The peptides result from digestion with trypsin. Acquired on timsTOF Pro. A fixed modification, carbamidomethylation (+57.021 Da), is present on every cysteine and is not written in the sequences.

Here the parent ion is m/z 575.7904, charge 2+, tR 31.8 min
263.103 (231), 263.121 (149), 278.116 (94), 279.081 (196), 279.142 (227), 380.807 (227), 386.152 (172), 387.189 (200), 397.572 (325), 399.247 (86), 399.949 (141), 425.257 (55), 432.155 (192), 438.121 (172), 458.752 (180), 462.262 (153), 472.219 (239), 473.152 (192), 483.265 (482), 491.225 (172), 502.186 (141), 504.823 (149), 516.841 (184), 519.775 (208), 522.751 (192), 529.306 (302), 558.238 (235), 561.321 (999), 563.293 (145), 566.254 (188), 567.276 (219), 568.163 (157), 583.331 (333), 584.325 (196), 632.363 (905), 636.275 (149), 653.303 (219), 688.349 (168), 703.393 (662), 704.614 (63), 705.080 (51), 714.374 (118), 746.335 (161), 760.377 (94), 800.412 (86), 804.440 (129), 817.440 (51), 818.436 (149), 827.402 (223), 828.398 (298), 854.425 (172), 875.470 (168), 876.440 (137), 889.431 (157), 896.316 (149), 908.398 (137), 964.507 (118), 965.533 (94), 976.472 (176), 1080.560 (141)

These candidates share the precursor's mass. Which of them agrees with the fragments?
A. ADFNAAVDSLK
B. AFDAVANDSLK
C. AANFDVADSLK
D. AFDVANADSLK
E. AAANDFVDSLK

Option: A; peptide: ADFNAAVDSLK. Matching the b and y ions to the spectrum gives 6 for A, 2 for B, 2 for C, 2 for D and 2 for E.

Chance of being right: 99%
Fragment assignments:
ion	m/z
y4	462.26
b5-NH3	502.19
y5	561.32
prec-NH3 2+	567.28
y6	632.36
y7	703.39
y8-NH3	800.41
y8	817.44
y9	964.51